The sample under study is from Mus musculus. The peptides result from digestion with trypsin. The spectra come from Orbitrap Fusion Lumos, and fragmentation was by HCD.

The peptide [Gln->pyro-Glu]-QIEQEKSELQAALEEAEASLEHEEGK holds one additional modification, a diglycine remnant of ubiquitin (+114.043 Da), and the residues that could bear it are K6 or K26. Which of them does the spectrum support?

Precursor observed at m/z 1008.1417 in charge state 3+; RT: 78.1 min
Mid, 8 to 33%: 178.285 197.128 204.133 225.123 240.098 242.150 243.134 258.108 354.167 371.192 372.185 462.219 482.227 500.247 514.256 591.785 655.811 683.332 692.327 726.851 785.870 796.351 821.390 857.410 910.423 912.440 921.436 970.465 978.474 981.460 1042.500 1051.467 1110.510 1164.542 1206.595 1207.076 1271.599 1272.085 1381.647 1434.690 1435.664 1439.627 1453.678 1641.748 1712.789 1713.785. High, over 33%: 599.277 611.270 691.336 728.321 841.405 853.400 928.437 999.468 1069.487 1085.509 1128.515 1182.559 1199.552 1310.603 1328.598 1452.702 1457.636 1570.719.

Looking at y8 at 928.437, y11 at 1199.552 and y13 at 1457.636, the match is with K6, not with K26. Modified at K6: [Gln->pyro-Glu]-QIEQEK[GG]SELQAALEEAEASLEHEEGK.

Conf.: very strong
Peak annotations:
ion	m/z
y2	204.133
y4	462.219
y5	599.277
y6	728.321
y7	841.405
y8	928.437
y9	999.468
y9(2+)	500.247
y10	1128.515
y11	1199.552
y12	1328.598
y13	1457.636
y14	1570.719
y14(2+)	785.870
y15	1641.748
y15(2+)	821.390
y16	1712.789
y20(2+)	1085.509
y21(2+)	1206.595
b2	225.123
b3	354.167
b4	482.227
b5	611.270
b6	853.400
b8	1069.487
b9	1182.559
b9(2+)	591.785
b10	1310.603
b10(2+)	655.811
b11	1381.647
b11(2+)	691.336
b12	1452.702
b12(2+)	726.851
b15(2+)	912.440
y8-18	910.423
y9-18	981.460
y10-18	1110.510
y13-18	1439.627
b8-18	1051.467
b9-18	1164.542
b12-18	1434.690
b12-17	1435.664
b22-18(2+)	1272.085
a2	197.128
internal EQ-18	240.098
internal LQ	242.150
internal IE	243.134
internal EQ	258.108
internal IEQ	371.192
internal EK[GG]	372.185
y16+i	1713.785